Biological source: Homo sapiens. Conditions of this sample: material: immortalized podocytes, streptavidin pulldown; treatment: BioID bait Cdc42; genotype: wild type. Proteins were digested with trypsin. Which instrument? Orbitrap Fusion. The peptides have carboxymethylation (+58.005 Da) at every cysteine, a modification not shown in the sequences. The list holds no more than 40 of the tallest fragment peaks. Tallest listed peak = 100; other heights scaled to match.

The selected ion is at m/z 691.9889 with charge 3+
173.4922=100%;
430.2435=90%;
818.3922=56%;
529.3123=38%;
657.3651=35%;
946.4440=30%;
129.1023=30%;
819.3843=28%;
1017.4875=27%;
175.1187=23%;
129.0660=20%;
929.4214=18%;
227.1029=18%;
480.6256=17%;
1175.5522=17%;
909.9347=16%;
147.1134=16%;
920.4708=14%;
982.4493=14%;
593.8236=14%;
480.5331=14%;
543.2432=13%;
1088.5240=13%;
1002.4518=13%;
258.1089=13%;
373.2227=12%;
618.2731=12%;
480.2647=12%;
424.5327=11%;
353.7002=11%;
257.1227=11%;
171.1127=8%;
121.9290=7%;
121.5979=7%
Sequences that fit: {"GAEPETGSAVSAAQCQVGPTR": 0.99}
Modifications: only the fixed ones
Molecular formula: C83H136N26O34S
Precursor error: +0.8 ppm
Share of listed intensity explained: 55%
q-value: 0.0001
From protein: Translation initiation factor eIF2B subunit delta (EIF2B4, Q9UI10)
Species: Homo sapiens
Precursor neutral mass: 2072.945 Da
What each peak is: b2 (129.0660) | int(AV) (171.1127) | y1 (175.1187) | int(EP) (227.1029) | b3 (258.1089) | y3 (373.2227) | y4 (430.2435) | y5 (529.3123) | int(PETGSA) (543.2432) | y6 (657.3651) | y7 (818.3922) | y8-17 (929.4214) | y8 (946.4440) | y9 (1017.4875) | y10 (1088.5240) | y11 (1175.5522)